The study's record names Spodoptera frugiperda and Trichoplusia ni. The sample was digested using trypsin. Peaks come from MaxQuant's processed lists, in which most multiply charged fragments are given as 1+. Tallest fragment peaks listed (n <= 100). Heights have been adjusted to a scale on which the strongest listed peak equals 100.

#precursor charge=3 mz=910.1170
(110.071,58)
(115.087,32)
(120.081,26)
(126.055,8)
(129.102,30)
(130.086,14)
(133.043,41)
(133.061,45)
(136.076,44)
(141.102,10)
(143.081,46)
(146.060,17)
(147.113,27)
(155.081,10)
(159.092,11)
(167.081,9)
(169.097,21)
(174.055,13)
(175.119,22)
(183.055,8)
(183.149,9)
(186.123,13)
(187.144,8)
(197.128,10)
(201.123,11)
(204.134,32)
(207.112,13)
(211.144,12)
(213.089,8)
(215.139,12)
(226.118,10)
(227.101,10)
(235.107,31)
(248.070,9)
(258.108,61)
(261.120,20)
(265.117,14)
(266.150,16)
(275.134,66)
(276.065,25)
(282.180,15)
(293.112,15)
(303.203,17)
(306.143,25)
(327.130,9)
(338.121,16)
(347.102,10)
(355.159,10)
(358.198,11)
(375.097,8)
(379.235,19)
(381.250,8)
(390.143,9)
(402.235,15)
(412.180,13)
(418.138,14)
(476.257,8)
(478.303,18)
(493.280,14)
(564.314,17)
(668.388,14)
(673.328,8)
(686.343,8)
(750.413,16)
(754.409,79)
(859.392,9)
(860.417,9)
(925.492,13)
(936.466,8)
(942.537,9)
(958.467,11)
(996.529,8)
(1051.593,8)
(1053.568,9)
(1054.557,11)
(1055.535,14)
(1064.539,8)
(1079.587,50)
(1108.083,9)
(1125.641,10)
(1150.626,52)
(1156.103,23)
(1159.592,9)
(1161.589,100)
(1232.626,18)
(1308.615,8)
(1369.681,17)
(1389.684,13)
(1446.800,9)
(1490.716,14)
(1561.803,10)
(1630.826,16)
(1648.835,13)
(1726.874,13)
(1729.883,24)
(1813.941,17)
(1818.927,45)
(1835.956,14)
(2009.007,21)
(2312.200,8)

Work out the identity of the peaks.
{"110.07": "imm(H)", "115.09": "a2", "129.10": "y1-H2O", "130.09": "y1-NH3", "133.04": "imm(C(cam))", "136.08": "imm(Y)", "143.08": "b2", "147.11": "y1", "159.09": "imm(W)", "186.12": "y2-H2O", "204.13": "y2", "226.12": "internal APG", "258.11": "b3", "266.15": "internal PPA", "282.18": "internal PAL", "303.20": "y3", "347.10": "internal ADC(cam)", "379.24": "internal PPAL", "381.25": "internal PALV", "390.14": "a4", "412.18": "internal PGAAD", "418.14": "b4", "478.30": "internal PPALV", "493.28": "y4", "564.31": "y5", "750.41": "y7", "1064.54": "y11", "1156.10": "y23^2", "1161.59": "y12", "1232.63": "y13", "1369.68": "y14"}

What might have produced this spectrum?
#1 AADC(cam)PPALVTLSYHAPGAADSVAW(kyn)VGK - 90%